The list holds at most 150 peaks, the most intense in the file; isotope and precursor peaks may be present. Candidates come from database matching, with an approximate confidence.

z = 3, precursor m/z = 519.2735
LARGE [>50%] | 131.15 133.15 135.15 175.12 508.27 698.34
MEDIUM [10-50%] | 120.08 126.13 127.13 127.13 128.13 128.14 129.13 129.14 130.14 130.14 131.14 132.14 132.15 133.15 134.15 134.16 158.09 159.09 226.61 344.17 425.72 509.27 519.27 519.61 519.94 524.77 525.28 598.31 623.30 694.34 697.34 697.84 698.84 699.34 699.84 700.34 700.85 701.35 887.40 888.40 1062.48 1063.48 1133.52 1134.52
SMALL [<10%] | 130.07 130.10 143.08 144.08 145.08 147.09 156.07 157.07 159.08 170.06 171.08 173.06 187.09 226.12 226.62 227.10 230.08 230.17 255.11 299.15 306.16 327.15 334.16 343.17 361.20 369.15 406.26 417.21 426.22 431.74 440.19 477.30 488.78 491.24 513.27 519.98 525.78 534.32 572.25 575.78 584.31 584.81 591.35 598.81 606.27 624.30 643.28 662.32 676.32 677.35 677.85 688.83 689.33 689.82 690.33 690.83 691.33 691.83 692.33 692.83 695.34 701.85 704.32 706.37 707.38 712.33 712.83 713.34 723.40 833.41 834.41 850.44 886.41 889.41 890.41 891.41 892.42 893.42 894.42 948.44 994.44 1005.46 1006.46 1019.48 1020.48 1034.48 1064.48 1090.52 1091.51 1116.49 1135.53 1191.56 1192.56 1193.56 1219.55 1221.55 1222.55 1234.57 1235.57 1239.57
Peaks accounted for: y1 +R (175.12); y2 +W (361.20); y3 +F (508.27); y4 +D (623.30); y5 +A (694.34); y6 +R (850.44); y6++ (425.72); y10++ (575.78); b1 +(tmtpro)-T (406.26); b2 +A (477.30); b3 +G (534.32); b4 +G (591.35); b5 +D (706.37); b6++ +R (431.74); b8++ +AD (524.77); b9++ +F (598.31); y1-NH3 (158.09); y2-NH3 (344.17); y3-NH3 (491.24); y4-NH3 (606.27); y5-H2O (676.32); y6-NH3 (833.41); y6-NH3++ (417.21); y7-NH3 (948.44); y8-NH3 (1005.46); y9-NH3 (1062.48); y10-NH3 (1133.52); parent-H2O+++ (513.27); parent+++ (519.27); int GD (173.06); int GGD (230.08); int FW-CO (306.16); int FW (334.16); int DRA (343.17); F immonium (120.08); W immonium (159.09); reporter (126.13); reporter (127.13); reporter (127.13); reporter (128.13); reporter (128.14); reporter (129.13); reporter (129.14); reporter (130.14); reporter (130.14); reporter (131.14); reporter (131.15); reporter (132.14); reporter (132.15); reporter (133.15); reporter (133.15); reporter (134.15); reporter (134.16); reporter (135.15); y6++ isotope (426.22); y3 isotope (509.27); parent+++ isotope (519.61); parent+++ 2nd isotope (519.94); b8++ isotope (525.28); b8++ 2nd isotope (525.78); b9++ isotope (598.81); y4 isotope (624.30); y5 isotope (695.34); b5 isotope (707.38); y6-NH3 isotope (834.41); y8-NH3 isotope (1006.46); y9-NH3 isotope (1063.48); y9-NH3 2nd isotope (1064.48); y10-NH3 isotope (1134.52); y10-NH3 2nd isotope (1135.53)
Candidate: (tmtpro)-TAGGDRADFWR (confidence 99%)
Modifications: a TMTpro tag on the N-terminus
Molecular formula: C62[13C]7H103N19[15N]2O20
Theoretical neutral mass: 1554.7864 Da
Precursor mass error: +7.9 ppm
Bond coverage: 10 of 10
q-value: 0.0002
Source protein: Tight junction protein 1 (Tjp1, P39447)
Neutral mass: 1554.799 Da
Order taken from the database: none

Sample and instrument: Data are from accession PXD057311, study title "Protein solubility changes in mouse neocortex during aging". Source organism: Mus musculus. Sample conditions: run type: fraction series; material: neocortex; fraction: basic pH fraction 64. The digesting enzyme was trypsin. MS/MS on Orbitrap Exploris 480, fragmentation by HCD.